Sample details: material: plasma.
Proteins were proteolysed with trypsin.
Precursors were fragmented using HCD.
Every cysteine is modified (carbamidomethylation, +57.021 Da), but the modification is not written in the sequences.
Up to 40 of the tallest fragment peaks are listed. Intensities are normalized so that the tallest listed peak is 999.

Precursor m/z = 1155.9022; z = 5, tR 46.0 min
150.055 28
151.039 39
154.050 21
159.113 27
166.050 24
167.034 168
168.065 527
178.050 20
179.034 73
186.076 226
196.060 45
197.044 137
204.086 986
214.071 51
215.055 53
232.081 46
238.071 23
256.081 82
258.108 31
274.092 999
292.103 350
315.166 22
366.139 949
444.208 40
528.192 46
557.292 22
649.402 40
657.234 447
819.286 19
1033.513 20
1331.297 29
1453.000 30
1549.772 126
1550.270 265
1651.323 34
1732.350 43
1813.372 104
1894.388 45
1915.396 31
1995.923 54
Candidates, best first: unassigned